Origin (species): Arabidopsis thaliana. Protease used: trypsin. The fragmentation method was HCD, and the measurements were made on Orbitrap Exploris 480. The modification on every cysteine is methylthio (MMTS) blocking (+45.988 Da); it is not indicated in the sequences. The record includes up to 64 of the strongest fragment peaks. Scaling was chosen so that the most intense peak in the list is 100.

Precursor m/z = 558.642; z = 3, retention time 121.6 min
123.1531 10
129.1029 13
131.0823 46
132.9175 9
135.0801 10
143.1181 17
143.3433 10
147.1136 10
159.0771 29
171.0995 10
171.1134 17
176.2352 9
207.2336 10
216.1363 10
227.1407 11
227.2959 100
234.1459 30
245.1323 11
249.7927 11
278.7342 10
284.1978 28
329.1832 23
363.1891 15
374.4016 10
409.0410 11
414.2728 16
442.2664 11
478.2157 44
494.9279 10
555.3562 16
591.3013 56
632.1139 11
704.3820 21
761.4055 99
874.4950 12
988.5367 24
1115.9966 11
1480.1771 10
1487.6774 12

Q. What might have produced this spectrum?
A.
1) SAIGILMNLGLIDESK - 99%

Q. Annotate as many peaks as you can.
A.
m/z 147.11: y1+ +K
m/z 234.15: y2+ +S
m/z 363.19: y3+ +E
m/z 478.22: y4+ +D
m/z 591.30: y5+ +I
m/z 704.38: y6+ +L
m/z 761.41: y7+ +G
m/z 874.50: y8+ +L
m/z 988.54: y9+ +N
m/z 159.08: b2+ +SA
m/z 329.18: b4+ +IG
m/z 442.27: b5+ +I
m/z 555.36: b6+ +L
m/z 129.10: y1-H2O+
m/z 216.14: y2-H2O+
m/z 131.08: a2+
m/z 414.27: a5+
m/z 143.12: internal IG-CO
m/z 171.11: internal IG
m/z 245.13: internal LM
m/z 284.20: internal IGI

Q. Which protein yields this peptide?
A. Methylenetetrahydrofolate reductase (NADH) 1 (MTHFR1, Q9SE60), residues 292 to 307 (other genes whose proteins hold it: 1).